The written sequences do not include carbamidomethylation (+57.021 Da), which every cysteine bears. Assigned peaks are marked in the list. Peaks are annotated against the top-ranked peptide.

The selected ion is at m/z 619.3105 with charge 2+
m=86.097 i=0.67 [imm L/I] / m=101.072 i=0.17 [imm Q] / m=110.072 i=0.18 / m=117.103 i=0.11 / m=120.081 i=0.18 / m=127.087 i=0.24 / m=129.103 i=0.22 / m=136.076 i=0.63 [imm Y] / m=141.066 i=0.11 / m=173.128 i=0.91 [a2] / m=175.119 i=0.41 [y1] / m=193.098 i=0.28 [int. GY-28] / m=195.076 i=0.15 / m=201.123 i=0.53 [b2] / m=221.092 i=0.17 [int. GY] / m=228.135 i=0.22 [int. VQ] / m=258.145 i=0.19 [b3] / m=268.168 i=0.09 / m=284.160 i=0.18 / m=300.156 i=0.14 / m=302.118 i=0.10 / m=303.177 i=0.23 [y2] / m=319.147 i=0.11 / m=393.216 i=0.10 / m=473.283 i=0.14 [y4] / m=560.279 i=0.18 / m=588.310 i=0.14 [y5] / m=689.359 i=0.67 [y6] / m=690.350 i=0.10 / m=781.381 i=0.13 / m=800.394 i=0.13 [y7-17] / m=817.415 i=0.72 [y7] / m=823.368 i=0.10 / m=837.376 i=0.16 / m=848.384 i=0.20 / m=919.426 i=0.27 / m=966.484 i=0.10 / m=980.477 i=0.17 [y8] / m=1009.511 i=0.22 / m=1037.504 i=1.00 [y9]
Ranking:
1) SLGYQTDAVQR (secure)
Theoretical neutral mass: 1236.6099 Da
Share of listed intensity explained: 69%
Measured neutral mass: 1236.606 Da
Order not fixed by the main ion series: S1-L2, A8-V9

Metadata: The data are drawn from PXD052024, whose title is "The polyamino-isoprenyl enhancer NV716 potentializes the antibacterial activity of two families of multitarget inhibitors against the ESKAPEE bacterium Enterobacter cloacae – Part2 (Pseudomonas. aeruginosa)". In terms of species, the sample is from Pseudomonas aeruginosa BWHPSA046. Recorded for this sample: strain: PAO1; material: total cell lysate; extract: streptavidin enrichment of desthiobiotin-clicked proteins. Digestion of the proteins employed trypsin. Analysis was carried out on Q Exactive Plus. Charge deconvolution was applied to those fragments whose charge was readable.